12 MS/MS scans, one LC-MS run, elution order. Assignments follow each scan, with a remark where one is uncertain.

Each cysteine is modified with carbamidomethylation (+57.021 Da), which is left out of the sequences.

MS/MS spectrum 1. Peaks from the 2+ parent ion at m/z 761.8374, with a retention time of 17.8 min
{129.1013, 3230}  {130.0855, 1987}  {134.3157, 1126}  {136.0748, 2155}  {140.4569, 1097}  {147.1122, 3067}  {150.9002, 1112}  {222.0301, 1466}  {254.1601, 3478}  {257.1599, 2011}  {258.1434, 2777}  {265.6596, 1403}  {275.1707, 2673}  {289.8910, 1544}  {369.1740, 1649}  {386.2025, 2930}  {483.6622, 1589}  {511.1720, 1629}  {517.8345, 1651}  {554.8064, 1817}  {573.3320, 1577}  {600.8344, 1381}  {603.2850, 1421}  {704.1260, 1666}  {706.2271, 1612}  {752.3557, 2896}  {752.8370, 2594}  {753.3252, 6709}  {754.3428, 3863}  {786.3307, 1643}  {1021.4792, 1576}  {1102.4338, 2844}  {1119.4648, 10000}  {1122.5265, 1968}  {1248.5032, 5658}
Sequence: RPGAENEYSDEQK (strong)
Elemental formula: C62H95N19O26
Monoisotopic mass: 1521.6696 Da
Matched intensity: 64%
Species: Flavobacterium johnsoniae
Assignments: 1119.46 = b(10), 753.33 = precursor-17^2, 1248.50 = b(11), 754.34 = b(7), 254.16 = b(2), 129.10 = y(1)-18, 147.11 = y(1), 386.20 = y(3)-18, 1102.43 = b(10)-17, 258.14 = y(2)-17, 275.17 = y(2), 752.84 = precursor-18^2, 136.07 = Y immonium, 257.16 = y(2)-18, 130.09 = y(1)-17

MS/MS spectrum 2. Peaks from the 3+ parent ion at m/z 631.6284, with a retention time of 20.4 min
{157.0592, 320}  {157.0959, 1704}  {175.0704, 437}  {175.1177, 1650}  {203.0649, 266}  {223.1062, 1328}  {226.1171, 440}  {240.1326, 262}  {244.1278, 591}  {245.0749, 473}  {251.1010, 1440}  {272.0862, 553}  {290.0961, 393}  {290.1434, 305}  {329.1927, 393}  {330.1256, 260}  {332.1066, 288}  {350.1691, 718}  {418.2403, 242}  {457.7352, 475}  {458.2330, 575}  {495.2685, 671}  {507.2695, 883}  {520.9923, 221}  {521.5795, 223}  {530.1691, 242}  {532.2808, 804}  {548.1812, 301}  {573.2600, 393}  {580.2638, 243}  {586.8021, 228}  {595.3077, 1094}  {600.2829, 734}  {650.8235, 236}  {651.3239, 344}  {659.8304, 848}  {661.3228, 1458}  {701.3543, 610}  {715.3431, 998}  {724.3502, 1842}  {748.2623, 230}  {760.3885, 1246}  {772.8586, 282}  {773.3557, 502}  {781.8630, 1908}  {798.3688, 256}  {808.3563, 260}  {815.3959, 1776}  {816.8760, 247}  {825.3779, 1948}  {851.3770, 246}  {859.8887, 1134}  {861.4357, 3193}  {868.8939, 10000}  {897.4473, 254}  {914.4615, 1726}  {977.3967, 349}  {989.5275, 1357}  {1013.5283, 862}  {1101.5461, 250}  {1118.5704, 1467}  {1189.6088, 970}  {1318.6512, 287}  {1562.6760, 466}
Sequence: GVSSDEEAEKTVENKDR (very strong)
Elemental formula: C75H125N23O34
Monoisotopic mass: 1891.8759 Da
Matched intensity: 72%
Species: Flavobacterium johnsoniae
Assignments: 868.89 = y(15)^2, 861.44 = y(7), 825.38 = y(14)^2, 781.86 = y(13)^2, 724.35 = y(12)^2, 157.10 = b(2), 175.12 = y(1), 1118.57 = y(9), 661.32 = y(5), 989.53 = y(8), 760.39 = y(6), 859.89 = b(16)^2, 595.31 = y(10)^2, 715.34 = y(12)-18^2, 1189.61 = y(10), 659.83 = y(11)^2, 532.28 = y(4), 495.27 = y(8)^2, 244.13 = b(3), 272.09 = internal SSD-18, 773.36 = y(13)-17^2, 245.07 = internal DE, 226.12 = b(3)-18, 175.07 = internal SS, 290.10 = internal SSD, 651.32 = y(11)-18^2 13C, 157.06 = internal SS-18, 290.14 = y(2), 332.11 = internal SDE, 1318.65 = y(11), 772.86 = y(13)-18^2, 203.06 = internal SD, 330.13 = internal EEA, 1101.55 = y(9)-17, 851.38 = b(16)-17^2, 418.24 = y(3), 650.82 = y(11)-18^2
Probably mixed in: SYVVNKDEGPR/2 at m/z 632.31, with 251.10 = b(2), 329.19 = y(3), 350.17 = b(3), 458.23 = y(4), 573.26 = y(5), 701.35 = y(6), 815.40 = y(7), 914.46 = y(8), 1013.53 = y(9)

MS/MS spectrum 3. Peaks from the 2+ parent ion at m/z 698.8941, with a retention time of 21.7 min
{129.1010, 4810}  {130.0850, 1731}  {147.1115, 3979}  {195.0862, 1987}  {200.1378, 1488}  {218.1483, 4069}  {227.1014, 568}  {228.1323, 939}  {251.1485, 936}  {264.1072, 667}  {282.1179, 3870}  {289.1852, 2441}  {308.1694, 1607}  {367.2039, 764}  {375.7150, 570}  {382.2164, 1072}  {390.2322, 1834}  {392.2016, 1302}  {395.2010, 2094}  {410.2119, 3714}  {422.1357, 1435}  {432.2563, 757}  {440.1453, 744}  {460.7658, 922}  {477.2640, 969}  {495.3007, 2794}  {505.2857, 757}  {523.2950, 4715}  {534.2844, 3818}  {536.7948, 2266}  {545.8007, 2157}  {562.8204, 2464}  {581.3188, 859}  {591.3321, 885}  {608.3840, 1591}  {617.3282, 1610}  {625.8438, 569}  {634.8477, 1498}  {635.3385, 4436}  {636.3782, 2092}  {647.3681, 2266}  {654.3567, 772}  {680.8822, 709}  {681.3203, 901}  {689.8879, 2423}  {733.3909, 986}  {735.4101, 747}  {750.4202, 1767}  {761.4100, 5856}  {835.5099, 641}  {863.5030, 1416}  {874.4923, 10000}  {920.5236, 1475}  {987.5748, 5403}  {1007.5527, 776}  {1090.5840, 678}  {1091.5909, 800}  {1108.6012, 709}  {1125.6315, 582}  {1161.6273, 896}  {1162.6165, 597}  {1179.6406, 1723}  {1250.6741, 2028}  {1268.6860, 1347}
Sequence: KSGHIINIGSTAAK (very strong)
Elemental formula: C60H105N19O19
Monoisotopic mass: 1395.7834 Da
Matched intensity: 89%
Species: Flavobacterium johnsoniae
Assignments: 874.49 = y(9), 761.41 = y(8), 987.57 = y(10), 129.10 = y(1)-18, 523.30 = b(5), 218.15 = y(2), 147.11 = y(1), 282.12 = internal SGH, 534.28 = y(6), 410.21 = b(4), 495.30 = a(5), 562.82 = y(11)^2, 289.19 = y(3), 689.89 = precursor-18^2, 647.37 = y(7), 545.80 = b(11)-18^2, 395.20 = internal SGHI, 636.38 = b(6), 1250.67 = b(13), 195.09 = internal GH, 390.23 = y(4), 750.42 = b(7), 130.09 = y(1)-17, 1179.64 = b(12), 617.33 = b(13)-17^2, 308.17 = internal GHI, 608.38 = a(6), 634.85 = y(13)^2, 200.14 = y(2)-18, 920.52 = b(9), 863.50 = b(8), 1268.69 = y(13), 392.20 = b(4)-18, 382.22 = a(4), 733.39 = b(7)-17, 477.26 = y(5), 228.13 = internal IN, 251.15 = internal HI, 460.77 = b(9)^2, 1161.63 = b(12)-18, 591.33 = y(12)^2, 581.32 = b(12)-18^2, 1091.59 = b(11)-18 13C, 1007.55 = b(10), 367.20 = b(7)-17^2, 505.29 = b(5)-18, 432.26 = b(8)^2, 1108.60 = b(11), 1090.58 = b(11)-18, 264.11 = internal SGH-18, 835.51 = a(8), 1162.62 = b(12)-17, 375.72 = b(7)^2, 625.84 = b(13)^2

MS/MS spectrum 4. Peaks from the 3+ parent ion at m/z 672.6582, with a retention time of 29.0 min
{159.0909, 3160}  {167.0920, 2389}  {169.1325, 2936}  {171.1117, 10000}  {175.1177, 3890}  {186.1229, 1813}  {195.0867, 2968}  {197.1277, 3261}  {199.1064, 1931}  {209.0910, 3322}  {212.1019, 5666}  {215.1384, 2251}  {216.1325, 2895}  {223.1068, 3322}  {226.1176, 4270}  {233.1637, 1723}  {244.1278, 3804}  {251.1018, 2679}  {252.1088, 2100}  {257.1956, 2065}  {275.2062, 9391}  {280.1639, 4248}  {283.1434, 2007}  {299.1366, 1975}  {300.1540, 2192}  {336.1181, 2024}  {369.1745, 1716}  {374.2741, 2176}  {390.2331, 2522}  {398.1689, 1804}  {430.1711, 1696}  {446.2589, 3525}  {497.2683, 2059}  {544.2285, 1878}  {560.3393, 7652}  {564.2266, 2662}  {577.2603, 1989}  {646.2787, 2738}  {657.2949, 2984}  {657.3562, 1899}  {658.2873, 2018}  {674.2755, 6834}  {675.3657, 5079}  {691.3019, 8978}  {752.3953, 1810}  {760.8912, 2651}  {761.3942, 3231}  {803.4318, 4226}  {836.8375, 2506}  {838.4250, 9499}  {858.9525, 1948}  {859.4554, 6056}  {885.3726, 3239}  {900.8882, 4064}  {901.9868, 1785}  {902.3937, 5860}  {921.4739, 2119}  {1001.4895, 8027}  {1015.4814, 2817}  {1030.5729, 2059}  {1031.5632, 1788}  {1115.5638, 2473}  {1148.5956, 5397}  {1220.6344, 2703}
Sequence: KDEFGNPNIYYDGLDKK (very strong)
Elemental formula: C91H134N22O30
Monoisotopic mass: 2014.9636 Da
Matched intensity: 41%
Species: Flavobacterium johnsoniae
Assignments: 838.43 = y(7), 275.21 = y(2), 691.30 = b(6), 1001.49 = y(8), 560.34 = y(5), 674.28 = b(6)-17, 902.39 = b(8), 675.37 = y(6), 226.12 = b(2)-18, 244.13 = b(2), 885.37 = b(8)-17, 216.13 = a(2), 1015.48 = b(9), 390.23 = y(3), 252.11 = b(4)-17^2, 257.20 = y(2)-18, 336.12 = internal YDG, 577.26 = b(5), 657.36 = y(6)-18

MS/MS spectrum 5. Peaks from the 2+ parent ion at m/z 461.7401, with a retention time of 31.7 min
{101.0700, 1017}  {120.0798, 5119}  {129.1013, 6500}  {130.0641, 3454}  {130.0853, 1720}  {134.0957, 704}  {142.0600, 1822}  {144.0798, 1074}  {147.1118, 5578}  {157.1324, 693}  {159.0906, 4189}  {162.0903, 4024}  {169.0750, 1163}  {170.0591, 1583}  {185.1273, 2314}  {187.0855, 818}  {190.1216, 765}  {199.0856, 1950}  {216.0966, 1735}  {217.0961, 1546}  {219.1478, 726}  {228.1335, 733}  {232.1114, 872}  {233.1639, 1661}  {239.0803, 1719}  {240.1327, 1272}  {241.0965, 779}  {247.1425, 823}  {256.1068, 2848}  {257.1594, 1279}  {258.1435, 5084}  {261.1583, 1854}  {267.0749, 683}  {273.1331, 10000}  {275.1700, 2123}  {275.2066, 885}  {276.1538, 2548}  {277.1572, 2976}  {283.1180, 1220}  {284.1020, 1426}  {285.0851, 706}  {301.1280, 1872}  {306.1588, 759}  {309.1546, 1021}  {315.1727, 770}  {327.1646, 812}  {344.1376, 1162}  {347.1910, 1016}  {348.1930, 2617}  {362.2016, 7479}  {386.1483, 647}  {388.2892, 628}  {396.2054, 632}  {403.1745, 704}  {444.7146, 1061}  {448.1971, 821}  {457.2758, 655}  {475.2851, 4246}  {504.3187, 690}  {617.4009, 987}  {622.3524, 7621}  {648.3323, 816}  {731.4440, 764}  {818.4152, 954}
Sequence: NWFLSQK (very strong)
Elemental formula: C44H63N11O11
Monoisotopic mass: 921.4709 Da
Matched intensity: 59%
Species: Flavobacterium johnsoniae
Assignments: 273.13 = a(2), 622.35 = y(5), 362.20 = y(3), 129.10 = y(1)-18, 147.11 = y(1), 120.08 = F immonium, 258.14 = y(2)-17, 475.29 = y(4), 159.09 = W immonium, 348.19 = internal FLS, 275.17 = y(2), 301.13 = b(2), 261.16 = internal FL, 216.10 = internal SQ, 130.09 = y(1)-17, 233.16 = internal FL-28, 284.10 = b(2)-17, 257.16 = y(2)-18, 283.12 = b(2)-18, 101.07 = Q immonium, 448.20 = b(3), 457.28 = y(4)-18, 396.21 = y(6)-17^2

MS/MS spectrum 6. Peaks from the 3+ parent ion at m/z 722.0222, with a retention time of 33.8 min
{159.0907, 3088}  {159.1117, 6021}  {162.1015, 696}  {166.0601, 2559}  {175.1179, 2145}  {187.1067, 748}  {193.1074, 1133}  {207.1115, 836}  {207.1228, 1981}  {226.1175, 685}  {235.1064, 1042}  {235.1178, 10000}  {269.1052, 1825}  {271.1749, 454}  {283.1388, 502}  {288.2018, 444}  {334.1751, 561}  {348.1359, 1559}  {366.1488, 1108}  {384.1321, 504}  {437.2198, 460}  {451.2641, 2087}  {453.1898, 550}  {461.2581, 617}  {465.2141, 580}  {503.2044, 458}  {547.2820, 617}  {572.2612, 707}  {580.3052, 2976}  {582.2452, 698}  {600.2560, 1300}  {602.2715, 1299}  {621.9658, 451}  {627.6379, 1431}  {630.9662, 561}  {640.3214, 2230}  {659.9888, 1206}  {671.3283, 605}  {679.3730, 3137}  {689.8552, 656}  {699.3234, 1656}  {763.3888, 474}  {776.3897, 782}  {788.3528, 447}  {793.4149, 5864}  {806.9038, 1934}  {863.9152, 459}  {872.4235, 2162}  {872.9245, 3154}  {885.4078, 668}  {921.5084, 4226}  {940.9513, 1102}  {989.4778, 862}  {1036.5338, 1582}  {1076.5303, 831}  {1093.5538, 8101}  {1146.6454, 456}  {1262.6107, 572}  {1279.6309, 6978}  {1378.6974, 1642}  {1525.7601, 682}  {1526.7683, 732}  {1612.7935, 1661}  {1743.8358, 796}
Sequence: SVPHMSFVWGDKNVEYLR (very strong)
Elemental formula: C99H146N26O27S
Monoisotopic mass: 2163.0571 Da
Matched intensity: 89%
Species: Flavobacterium johnsoniae
Assignments: 235.12 = internal PH, 1093.55 = y(9), 1279.63 = y(10), 159.11 = a(2), 793.41 = y(6), 921.51 = y(7), 872.92 = y(14)^2 13C, 679.37 = y(5), 159.09 = W immonium, 580.31 = y(4), 640.32 = y(10)^2, 872.42 = y(14)^2, 175.12 = y(1), 451.26 = y(3), 207.12 = internal PH-28, 806.90 = y(13)^2, 269.11 = internal HM, 1612.79 = y(13), 699.32 = internal PHMSFV, 1378.70 = y(11), 1036.53 = y(8), 348.14 = internal MSF-18, 627.64 = y(15)^3, 600.26 = internal PHMSF, 659.99 = y(16)^3, 366.15 = internal MSF, 940.95 = y(15)^2, 235.11 = internal SF, 989.48 = y(16)^2, 207.11 = internal SF-28, 1076.53 = y(9)-17, 1743.84 = y(14), 776.39 = y(6)-17, 187.11 = b(2), 1526.77 = y(12) 13C, 1525.76 = y(12), 689.86 = y(11)^2, 461.26 = y(7)^2, 547.28 = y(9)^2, 465.21 = internal MSFV, 1262.61 = y(10)-17, 334.18 = internal SFV, 453.19 = internal PHMS, 763.39 = y(12)^2, 863.92 = y(14)-17^2, 503.20 = internal HMSF, 271.17 = y(2)-17, 288.20 = y(2)

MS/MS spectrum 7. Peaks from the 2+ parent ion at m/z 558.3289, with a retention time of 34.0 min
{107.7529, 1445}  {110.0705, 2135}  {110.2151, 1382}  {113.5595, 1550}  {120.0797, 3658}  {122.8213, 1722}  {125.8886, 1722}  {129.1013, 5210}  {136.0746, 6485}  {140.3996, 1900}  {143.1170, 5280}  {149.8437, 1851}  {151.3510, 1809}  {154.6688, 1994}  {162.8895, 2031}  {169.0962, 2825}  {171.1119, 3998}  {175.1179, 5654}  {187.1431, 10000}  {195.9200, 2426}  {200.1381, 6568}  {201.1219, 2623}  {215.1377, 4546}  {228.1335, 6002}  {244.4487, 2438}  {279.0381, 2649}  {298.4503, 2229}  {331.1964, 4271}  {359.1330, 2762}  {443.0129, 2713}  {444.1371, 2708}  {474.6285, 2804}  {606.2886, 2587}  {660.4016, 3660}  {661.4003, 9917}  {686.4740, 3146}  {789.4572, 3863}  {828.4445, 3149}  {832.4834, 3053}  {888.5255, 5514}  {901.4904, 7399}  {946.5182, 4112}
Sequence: NLVQPYILR (very strong)
Elemental formula: C52H86N14O13
Monoisotopic mass: 1114.6499 Da
Matched intensity: 29%
Species: Flavobacterium johnsoniae
Assignments: 661.40 = y(5), 200.14 = a(2), 136.07 = Y immonium, 228.13 = b(2), 175.12 = y(1), 888.53 = y(7), 789.46 = y(6)

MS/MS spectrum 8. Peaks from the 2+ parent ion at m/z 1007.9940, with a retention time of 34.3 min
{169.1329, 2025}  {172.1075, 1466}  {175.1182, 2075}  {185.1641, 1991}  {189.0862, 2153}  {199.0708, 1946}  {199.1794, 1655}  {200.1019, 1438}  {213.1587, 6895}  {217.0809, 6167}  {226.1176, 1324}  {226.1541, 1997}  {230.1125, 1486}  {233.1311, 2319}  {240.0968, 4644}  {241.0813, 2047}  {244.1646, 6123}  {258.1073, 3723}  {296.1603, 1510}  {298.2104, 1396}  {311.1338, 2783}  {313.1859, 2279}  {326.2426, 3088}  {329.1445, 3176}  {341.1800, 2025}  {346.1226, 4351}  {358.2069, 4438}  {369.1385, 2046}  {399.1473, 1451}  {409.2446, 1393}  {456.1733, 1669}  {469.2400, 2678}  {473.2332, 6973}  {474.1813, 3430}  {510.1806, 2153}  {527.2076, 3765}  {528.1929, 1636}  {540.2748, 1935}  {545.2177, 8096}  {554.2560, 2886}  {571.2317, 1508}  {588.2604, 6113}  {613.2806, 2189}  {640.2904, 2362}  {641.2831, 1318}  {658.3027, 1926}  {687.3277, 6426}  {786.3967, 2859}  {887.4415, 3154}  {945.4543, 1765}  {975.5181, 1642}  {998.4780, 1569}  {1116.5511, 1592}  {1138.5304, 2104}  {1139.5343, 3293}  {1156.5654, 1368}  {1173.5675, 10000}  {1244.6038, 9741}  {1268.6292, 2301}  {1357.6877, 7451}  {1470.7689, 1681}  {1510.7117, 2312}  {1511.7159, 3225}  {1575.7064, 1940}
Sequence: SEEQAILAGTQTVVDDNPK (very strong)
Elemental formula: C84H139N23O34
Monoisotopic mass: 2013.9855 Da
Matched intensity: 68%
Species: Flavobacterium johnsoniae
Assignments: 1173.57 = y(11), 1244.60 = y(12), 545.22 = b(5), 1357.69 = y(13), 473.23 = y(4), 687.33 = y(6), 217.08 = b(2), 244.16 = y(2), 588.26 = y(5), 240.10 = internal EQ-18, 358.21 = y(3), 346.12 = b(3), 527.21 = b(5)-18, 258.11 = internal EQ, 474.18 = b(4), 329.14 = internal EQA, 887.44 = y(8), 786.40 = y(7), 311.13 = internal EQA-18, 640.29 = b(6)-18, 313.19 = internal QAI, 189.09 = a(2), 341.18 = y(3)-17, 226.15 = y(2)-18, 199.07 = b(2)-18, 658.30 = b(6), 1470.77 = y(14), 456.17 = b(4)-18, 528.19 = b(5)-17, 1116.55 = y(10), 998.48 = y(9)-17, 571.23 = y(5)-17, 230.11 = internal TQ, 172.11 = internal QA-28, 200.10 = internal QA, 298.21 = internal AIL

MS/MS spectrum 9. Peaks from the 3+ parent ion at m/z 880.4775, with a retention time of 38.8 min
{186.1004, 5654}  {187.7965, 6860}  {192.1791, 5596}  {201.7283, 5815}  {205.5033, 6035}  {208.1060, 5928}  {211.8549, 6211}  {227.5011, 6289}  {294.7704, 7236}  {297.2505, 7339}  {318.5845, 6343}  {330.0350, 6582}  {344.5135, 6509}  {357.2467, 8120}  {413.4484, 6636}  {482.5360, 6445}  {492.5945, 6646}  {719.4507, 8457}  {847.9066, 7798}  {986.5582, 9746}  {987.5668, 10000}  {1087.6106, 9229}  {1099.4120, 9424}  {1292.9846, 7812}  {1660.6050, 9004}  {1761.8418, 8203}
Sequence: KHNLILIIDNCFATPYLQQPIK (weak)
Assignments: 987.57 = y(8) 13C, 986.56 = y(8), 1087.61 = y(9), 719.45 = b(6), 357.25 = y(3), 847.91 = y(14)^2

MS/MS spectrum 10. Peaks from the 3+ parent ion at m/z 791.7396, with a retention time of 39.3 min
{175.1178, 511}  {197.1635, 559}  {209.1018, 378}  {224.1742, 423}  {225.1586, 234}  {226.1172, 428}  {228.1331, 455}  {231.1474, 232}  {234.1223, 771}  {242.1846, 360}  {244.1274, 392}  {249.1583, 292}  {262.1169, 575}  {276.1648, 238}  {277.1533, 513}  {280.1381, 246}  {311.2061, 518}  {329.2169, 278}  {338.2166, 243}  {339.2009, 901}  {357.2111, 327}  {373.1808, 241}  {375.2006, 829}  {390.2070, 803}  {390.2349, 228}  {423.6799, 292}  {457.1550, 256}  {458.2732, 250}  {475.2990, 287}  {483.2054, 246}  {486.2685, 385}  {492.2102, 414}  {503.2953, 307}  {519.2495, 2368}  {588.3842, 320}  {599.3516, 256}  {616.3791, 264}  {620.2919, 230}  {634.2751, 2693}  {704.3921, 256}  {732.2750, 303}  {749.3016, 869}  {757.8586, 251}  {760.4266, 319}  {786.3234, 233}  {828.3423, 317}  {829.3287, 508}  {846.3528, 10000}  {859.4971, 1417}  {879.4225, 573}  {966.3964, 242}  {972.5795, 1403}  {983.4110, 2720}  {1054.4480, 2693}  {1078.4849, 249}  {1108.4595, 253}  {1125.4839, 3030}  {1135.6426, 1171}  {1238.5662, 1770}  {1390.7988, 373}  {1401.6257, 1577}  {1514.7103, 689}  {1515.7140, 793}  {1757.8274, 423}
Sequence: KLNFLGSVLYLAAHPDDENTR (very strong)
Elemental formula: C106H165N29O33
Monoisotopic mass: 2372.2125 Da
Matched intensity: 94%
Species: Flavobacterium johnsoniae
Assignments: 846.35 = y(7), 1125.48 = y(10), 983.41 = y(8), 634.28 = y(5), 1054.45 = y(9), 519.25 = y(4), 1238.57 = y(11), 1401.63 = y(12), 859.50 = b(8), 972.58 = b(9), 1135.64 = b(10), 339.20 = b(3)-17, 749.30 = y(6), 375.20 = internal LNF, 390.21 = y(3), 1515.71 = y(13) 13C, 234.12 = internal NF-28, 1514.71 = y(13), 262.12 = internal NF, 879.42 = y(16)^2, 277.15 = internal LY, 175.12 = y(1), 829.33 = y(7)-17, 228.13 = internal LN, 226.12 = internal GSV-18, 224.17 = b(2)-18, 1757.83 = y(16), 492.21 = y(8)^2, 244.13 = internal GSV, 486.27 = b(4)-17, 209.10 = internal AH, 1390.80 = b(13), 242.18 = b(2), 357.21 = internal LGSV, 588.38 = a(5), 760.43 = b(7), 828.34 = y(7)-18, 503.30 = b(4), 732.28 = y(6)-17, 423.68 = y(7)^2, 249.16 = internal LY-28, 475.30 = a(4), 616.38 = b(5), 457.16 = internal PDDE, 599.35 = b(5)-17, 1108.46 = y(10)-17, 757.86 = y(13)^2, 280.14 = internal AAH, 483.21 = y(8)-18^2, 338.22 = b(3)-18, 373.18 = y(3)-17, 276.16 = y(2), 225.16 = b(2)-17, 390.23 = internal LYL

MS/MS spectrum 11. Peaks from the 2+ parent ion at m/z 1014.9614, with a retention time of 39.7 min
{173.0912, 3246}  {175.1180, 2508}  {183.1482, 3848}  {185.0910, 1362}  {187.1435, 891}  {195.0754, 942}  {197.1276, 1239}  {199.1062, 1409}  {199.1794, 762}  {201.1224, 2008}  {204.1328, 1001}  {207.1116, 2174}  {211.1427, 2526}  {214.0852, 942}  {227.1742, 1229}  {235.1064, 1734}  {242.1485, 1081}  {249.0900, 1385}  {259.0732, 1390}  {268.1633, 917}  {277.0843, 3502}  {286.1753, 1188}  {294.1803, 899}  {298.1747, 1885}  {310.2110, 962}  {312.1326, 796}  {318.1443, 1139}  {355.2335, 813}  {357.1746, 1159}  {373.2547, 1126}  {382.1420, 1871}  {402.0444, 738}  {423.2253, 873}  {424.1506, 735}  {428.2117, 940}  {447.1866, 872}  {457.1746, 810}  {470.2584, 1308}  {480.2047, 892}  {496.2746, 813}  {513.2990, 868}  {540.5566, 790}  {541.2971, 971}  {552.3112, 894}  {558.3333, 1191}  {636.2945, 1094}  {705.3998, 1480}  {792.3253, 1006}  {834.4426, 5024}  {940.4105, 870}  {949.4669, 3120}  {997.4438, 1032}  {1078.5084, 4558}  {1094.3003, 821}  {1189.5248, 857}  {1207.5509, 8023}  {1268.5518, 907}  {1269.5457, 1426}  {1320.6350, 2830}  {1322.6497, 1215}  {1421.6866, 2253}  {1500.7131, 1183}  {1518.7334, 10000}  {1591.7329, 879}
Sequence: SFM(+15.99)EPTIEEDEFGQVVR (very strong)
Elemental formula: C88H133N21O32S
Monoisotopic mass: 2027.9146 Da
Matched intensity: 54%
Species: Flavobacterium johnsoniae
Assignments: 1518.73 = y(13), 1207.55 = y(10), 834.44 = y(7), 1078.51 = y(9), 277.08 = internal M(+15.99)E, 949.47 = y(8), 1320.64 = y(11), 175.12 = y(1), 1421.69 = y(12), 207.11 = a(2), 382.14 = b(3), 235.11 = b(2), 705.40 = y(6), 199.11 = internal PT, 259.07 = internal M(+15.99)E-18, 249.09 = internal M(+15.99)E-28, 558.33 = y(5), 1500.71 = y(13)-18, 318.14 = b(3)-64, 373.25 = y(3), 447.19 = b(4)-64, 424.15 = internal FM(+15.99)E

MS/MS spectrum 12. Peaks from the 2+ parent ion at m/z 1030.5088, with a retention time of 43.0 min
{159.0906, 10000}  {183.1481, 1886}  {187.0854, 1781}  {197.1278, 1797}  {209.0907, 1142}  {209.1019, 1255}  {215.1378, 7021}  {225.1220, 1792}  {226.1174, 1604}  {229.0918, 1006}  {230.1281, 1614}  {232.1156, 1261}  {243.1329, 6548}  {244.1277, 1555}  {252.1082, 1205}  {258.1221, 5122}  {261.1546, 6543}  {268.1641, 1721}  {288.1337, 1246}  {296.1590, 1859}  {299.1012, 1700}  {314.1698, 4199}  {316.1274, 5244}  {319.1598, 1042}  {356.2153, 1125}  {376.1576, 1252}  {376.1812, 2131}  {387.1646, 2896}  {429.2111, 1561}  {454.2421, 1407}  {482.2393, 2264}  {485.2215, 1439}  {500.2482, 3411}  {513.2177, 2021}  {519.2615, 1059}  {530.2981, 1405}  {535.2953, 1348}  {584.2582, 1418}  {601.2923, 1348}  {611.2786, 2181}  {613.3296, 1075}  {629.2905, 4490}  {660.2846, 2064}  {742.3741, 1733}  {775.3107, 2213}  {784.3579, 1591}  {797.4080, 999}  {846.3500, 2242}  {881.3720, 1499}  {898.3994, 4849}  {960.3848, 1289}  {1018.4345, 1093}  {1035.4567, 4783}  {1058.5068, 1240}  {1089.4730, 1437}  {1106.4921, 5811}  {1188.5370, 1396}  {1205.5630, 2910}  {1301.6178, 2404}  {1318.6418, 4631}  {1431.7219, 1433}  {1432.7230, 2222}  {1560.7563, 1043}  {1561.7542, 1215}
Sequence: ELAWEILVAHNNFFDNK (very strong)
Elemental formula: C96H138N24O27
Monoisotopic mass: 2059.0163 Da
Matched intensity: 78%
Species: Flavobacterium johnsoniae
Assignments: 159.09 = W immonium, 215.14 = a(2), 243.13 = b(2), 261.15 = y(2), 1106.49 = y(9), 316.13 = internal WE, 258.12 = internal AW, 898.40 = y(7), 1035.46 = y(8), 1318.64 = y(11), 629.29 = b(5), 314.17 = b(3), 500.25 = b(4), 1205.56 = y(10), 387.16 = internal AWE, 1301.62 = y(11)-17, 482.24 = b(4)-18, 1432.72 = y(12) 13C, 611.28 = b(5)-18, 376.18 = y(3), 513.22 = internal HNNF, 296.16 = b(3)-18, 225.12 = b(2)-18, 742.37 = b(6), 230.13 = internal AW-28, 784.36 = y(6), 429.21 = internal WEI, 244.13 = y(2)-17, 881.37 = y(7)-17, 1089.47 = y(9)-17, 1431.72 = y(12), 1188.54 = y(10)-17, 601.29 = a(5), 209.10 = internal AH, 376.16 = internal NNF, 288.13 = internal WE-28, 1561.75 = y(13) 13C, 252.11 = internal HN, 356.22 = internal EIL, 1018.43 = y(8)-17, 1560.76 = y(13), 229.09 = internal NN

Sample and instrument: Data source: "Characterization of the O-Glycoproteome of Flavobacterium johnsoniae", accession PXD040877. Sample origin: Flavobacterium johnsoniae UW101. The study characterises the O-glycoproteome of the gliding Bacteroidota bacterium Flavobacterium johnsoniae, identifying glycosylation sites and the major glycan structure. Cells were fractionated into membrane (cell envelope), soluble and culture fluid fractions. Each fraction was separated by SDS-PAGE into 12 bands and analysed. Recorded for this sample: strain: UW101; material: soluble fraction; extract: SDS-PAGE gel bands, trypsin digest. The enzyme used for digestion was trypsin. Data acquired on Orbitrap Fusion Lumos.